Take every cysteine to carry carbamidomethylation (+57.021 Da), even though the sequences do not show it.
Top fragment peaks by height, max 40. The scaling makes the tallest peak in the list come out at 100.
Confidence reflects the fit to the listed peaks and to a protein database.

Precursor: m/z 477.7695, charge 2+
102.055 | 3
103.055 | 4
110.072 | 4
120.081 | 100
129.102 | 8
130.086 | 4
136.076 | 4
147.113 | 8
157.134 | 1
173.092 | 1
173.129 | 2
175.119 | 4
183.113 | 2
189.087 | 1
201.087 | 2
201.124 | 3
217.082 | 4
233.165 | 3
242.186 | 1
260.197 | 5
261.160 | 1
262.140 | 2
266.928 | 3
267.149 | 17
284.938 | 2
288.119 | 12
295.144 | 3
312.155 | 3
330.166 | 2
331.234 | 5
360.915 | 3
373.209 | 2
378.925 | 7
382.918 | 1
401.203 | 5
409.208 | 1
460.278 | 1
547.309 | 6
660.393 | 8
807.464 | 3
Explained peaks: 102.055 -> E immonium, 120.081 -> F immonium, 129.102 -> y1-H2O, 130.086 -> y1-NH3, 147.113 -> y1, 173.092 -> int. EA-CO, 173.129 -> int. IS-CO, 183.113 -> int. IS-H2O, 189.087 -> int. SE-CO, 201.087 -> int. EA, 201.124 -> int. IS, 217.082 -> int. SE, 233.165 -> int. FI-CO, 242.186 -> y2-H2O, 260.197 -> y2, 261.160 -> int. FI, 267.149 -> a2, 288.119 -> int. SEA, 295.144 -> b2, 312.155 -> int. ISE-H2O, 330.166 -> int. ISE, 331.234 -> y3, 401.203 -> int. ISEA, 460.278 -> y4, 547.309 -> y5, 660.393 -> y6, 807.464 -> y7
Peptide call: FFISEALK
Confidence: firm, 99%
Elemental formula: C47H71N9O12
Error: +2.3 ppm
Cleavages seen: 7 of 7
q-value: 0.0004
Protein match: Gamma-glutamyl hydrolase (Ggh, Q62867)
Protein's organism: Rattus norvegicus
Order not fixed by the main ion series: none

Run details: The sample was sourced from Rattus norvegicus. Sample details: method: nanoLC-MS/MS, data-dependent acquisition, label-free. The enzyme used for digestion was trypsin.